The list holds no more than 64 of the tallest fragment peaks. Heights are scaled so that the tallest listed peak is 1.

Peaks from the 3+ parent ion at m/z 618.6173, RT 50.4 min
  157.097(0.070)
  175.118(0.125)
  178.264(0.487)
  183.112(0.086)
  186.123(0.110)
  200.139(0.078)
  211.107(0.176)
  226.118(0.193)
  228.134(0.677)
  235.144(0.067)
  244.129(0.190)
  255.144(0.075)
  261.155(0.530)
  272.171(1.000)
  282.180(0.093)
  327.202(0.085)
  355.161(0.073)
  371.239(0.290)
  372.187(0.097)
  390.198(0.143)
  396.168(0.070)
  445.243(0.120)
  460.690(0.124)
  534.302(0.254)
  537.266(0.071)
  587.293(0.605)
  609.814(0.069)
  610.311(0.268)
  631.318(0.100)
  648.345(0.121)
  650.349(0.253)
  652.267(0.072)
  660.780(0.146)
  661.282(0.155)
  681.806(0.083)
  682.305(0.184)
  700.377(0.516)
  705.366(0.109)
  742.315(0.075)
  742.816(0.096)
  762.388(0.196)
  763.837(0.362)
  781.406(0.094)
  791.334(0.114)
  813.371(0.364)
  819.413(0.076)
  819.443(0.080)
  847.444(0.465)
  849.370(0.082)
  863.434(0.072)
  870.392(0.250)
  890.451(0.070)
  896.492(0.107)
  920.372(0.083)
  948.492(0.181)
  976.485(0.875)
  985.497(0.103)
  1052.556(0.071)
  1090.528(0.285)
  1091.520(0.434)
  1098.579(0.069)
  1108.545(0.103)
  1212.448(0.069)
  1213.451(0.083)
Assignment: INVYYNEATGGNYVPR plus an aluminium ion in place of three protons (+23.958 Da), site not determined - fairly high
Fragment ions: y2 = 272.171 | b2 = 228.134 | y3 = 371.239 | y4 = 534.302 | y7 = 762.388 | b2-NH3 = 211.107 | y1 = 175.118 | y5 = 648.345 | y3(2+) = 186.123 | y6 = 705.366 | y5-NH3 = 631.318 | b3 = 327.202 | b7 = 920.372 | a2 = 200.139 | y2-NH3 = 255.144 | y8 = 863.434

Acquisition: Sample conditions: organism: Papio (baboon). The digesting enzyme was trypsin. Acquired on Orbitrap Fusion Lumos with HCD.